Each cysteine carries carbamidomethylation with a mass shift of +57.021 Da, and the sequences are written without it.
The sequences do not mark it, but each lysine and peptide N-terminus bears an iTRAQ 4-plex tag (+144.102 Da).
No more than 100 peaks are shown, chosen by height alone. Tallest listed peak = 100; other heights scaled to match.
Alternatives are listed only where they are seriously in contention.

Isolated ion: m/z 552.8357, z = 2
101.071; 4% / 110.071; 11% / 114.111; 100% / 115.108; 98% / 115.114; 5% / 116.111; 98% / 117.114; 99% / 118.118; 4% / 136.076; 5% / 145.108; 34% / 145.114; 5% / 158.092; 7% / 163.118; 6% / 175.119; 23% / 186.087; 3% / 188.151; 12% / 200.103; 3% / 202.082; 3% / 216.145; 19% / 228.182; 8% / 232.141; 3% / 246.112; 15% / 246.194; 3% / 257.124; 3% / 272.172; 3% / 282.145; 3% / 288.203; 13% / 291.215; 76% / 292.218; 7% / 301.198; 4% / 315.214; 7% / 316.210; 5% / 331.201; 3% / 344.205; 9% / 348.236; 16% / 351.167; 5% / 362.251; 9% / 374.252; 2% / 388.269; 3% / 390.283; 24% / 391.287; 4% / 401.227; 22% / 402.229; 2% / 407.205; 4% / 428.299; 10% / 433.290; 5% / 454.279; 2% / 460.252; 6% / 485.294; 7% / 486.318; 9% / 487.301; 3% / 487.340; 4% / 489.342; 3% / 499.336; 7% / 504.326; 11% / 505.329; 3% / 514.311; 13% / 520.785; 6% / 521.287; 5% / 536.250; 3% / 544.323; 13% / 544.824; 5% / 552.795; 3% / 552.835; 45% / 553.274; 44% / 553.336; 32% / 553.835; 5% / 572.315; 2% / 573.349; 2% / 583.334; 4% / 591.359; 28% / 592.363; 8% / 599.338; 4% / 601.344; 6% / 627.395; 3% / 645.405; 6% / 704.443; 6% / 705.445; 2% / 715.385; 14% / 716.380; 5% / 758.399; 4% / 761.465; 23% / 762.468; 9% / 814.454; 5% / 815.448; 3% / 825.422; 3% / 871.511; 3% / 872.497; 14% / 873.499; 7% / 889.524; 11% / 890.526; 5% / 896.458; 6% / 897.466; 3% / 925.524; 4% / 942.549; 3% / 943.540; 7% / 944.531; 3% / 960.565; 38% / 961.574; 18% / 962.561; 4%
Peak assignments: 291.215: y1, 390.283: y2, 504.326: y3, 591.359: y4, 704.443: y5, 761.465: y6, 889.524: y7, 216.145: b1, 344.205: b2, 401.227: b3, 514.311: b4, 601.344: b5, 715.385: b6, 814.454: b7, 486.318: y3-18, 487.301: y3-17, 573.349: y4-18, 871.511: y7-18, 872.497: y7-17, 583.334: b5-18, 188.151: a1, 316.210: a2, 544.323: p-17^2+, 552.835: p^2+, 158.092: int. QG-28, 186.087: int. QG, 202.082: int. SN, 101.071: Q immonium, 145.108: tag ion, 114.111: tag reporter, 115.108: tag reporter, 115.114: tag reporter, 116.111: tag reporter, 117.114: tag reporter, 118.118: tag reporter iso1, 292.218: y1 iso1, 391.287: y2 iso1, 402.229: b3 iso1, 505.329: y3 iso1, 544.824: p-17^2+ iso1, 553.336: p^2+ iso1, 553.835: p^2+ iso2, 592.363: y4 iso1, 705.445: y5 iso1, 762.468: y6 iso1, 873.499: y7-17 iso1, 890.526: y7 iso1
Rank 1: AQGLSNVK
Posterior probability: 99%
Modified residues: only the fixed ones; Calculated monoisotopic mass: 1103.6542 Da; Error: +2.4 ppm; Intensity explained: 71%; Bonds covered: 7 of 7; Order taken from the database: none

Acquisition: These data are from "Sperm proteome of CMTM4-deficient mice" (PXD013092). Material from Mus musculus was analysed. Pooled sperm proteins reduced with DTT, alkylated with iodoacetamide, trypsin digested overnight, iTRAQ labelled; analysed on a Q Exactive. The sample: material: sperm; itraq mix: Cmtm4 knockout and wild type. Cleaved with trypsin. Acquired on Q Exactive.